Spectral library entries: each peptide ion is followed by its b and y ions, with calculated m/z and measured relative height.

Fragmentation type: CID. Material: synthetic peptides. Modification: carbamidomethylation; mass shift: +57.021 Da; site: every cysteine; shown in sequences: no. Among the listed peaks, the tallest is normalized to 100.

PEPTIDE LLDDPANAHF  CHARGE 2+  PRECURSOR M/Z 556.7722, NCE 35
227.175:26 [b2] 303.145:3 [y2]
328.661:2 [y6++] 342.202:11 [b3]
374.182:4 [y3] 386.175:1 [y7++]
443.688:2 [y8++] 457.229:31 [b4]
474.233:5 [b9++] 488.225:4 [y4]
500.230:20 [y9++] 625.319:10 [b6]
656.315:56 [y6] 739.362:3 [b7]
771.342:18 [y7] 810.399:1 [b8]
886.369:100 [y8] 999.453:4 [y9]

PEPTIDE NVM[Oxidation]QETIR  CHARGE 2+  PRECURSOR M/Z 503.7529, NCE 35
175.119:7 [y1] 214.119:16 [b2]
288.203:6 [y2] 361.154:13 [b3]
389.251:14 [y3] 397.197:28 [y6++]
446.731:24 [y7++] 489.213:4 [b4]
518.293:10 [y4] 618.255:7 [b5]
646.352:31 [y5] 719.303:3 [b6]
793.387:100 [y6] 832.387:5 [b7]

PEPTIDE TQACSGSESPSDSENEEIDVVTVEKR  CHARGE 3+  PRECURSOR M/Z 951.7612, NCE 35
301.151:4 [b3] 303.214:4 [y2]
415.758:4 [y7++] 432.257:4 [y3]
461.181:4 [b4] 473.272:4 [y8++]
529.814:4 [y9++] 531.325:4 [y4]
548.213:2 [b5] 594.335:4 [y10++]
605.235:2 [b6] 632.373:12 [y5]
715.878:2 [y12++] 731.441:10 [y6]
780.399:2 [y13++] 821.309:12 [b8]
823.915:20 [y14++] 830.509:6 [y7]
881.429:8 [y15++] 908.341:14 [b9]
945.536:4 [y8] 973.471:88 [y17++]
1016.987:100 [y18++] 1058.620:4 [y9]
1081.508:27 [y19++] 1125.024:25 [y20++]
1153.535:59 [y21++] 1187.663:4 [y10]
1197.051:67 [y22++] 1207.453:2 [b12]
1277.067:55 [y23++] 1646.823:2 [y14]

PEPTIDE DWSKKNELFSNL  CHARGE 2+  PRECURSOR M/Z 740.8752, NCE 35
246.145:4 [y2] 302.114:11 [b2]
333.177:8 [y3] 389.146:5 [b3]
444.714:2 [b7++] 480.245:13 [y4]
482.759:2 [y8++] 501.256:2 [b8++]
517.241:4 [b4] 546.806:3 [y9++]
574.790:8 [b9++] 590.322:25 [y10++]
593.329:12 [y5] 618.306:17 [b10++]
645.336:11 [b5] 675.328:53 [b11++]
683.362:100 [y11++] 722.372:24 [y6]
759.378:5 [b6] 836.415:3 [y7]
888.421:16 [b7] 964.510:19 [y8]
1001.505:35 [b8] 1092.605:8 [y9]
1148.573:32 [b9] 1179.637:12 [y10]
1235.605:9 [b10]